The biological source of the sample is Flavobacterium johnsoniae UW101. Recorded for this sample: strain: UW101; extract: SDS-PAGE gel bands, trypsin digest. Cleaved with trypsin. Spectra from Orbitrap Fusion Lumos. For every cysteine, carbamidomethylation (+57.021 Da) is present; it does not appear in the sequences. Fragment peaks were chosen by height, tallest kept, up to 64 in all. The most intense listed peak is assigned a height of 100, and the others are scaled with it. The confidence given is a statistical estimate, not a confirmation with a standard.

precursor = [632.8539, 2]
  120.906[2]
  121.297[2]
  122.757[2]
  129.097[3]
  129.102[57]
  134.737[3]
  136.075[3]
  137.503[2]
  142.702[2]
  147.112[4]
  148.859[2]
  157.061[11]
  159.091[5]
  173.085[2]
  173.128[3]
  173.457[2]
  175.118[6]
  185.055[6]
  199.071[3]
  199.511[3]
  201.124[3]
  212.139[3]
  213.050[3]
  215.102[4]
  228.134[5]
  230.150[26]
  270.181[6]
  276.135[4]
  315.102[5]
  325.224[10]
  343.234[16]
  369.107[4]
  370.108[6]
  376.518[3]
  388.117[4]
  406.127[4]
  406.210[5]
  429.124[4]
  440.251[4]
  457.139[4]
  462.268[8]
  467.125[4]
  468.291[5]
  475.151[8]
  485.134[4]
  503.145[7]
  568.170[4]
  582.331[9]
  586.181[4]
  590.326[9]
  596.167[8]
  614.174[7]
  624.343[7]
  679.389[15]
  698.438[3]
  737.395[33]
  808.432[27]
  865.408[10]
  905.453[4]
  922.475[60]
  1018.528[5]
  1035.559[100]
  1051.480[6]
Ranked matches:
* TKLNAFQSSLR	0.99
PTMs: none
Precursor mass error: -0.2 ppm
Intensity explained: 57%
Cleavages seen: 8 of 10
Source protein: Phenazine biosynthesis protein PhzF family (Fjoh_2294, A5FHK5)
Position in protein: 226-236
Order not shown by the fragments: S8-L10
Peak assignments: 1035.559 y9, 922.475 y8, 737.395 y6, 808.432 y7, 230.150 b2, 343.234 b3, 325.224 b3-H2O, 590.326 y5, 582.331 y10 2+, 462.268 y4, 624.343 precursor-NH3 2+, 175.118 y1, 228.134 int. LN, 1018.528 y9-NH3, 440.251 b4-NH3, 276.135 int. FQ, 905.453 y8-NH3, 212.139 b2-H2O, 201.124 int. SL, 173.128 int. SL-CO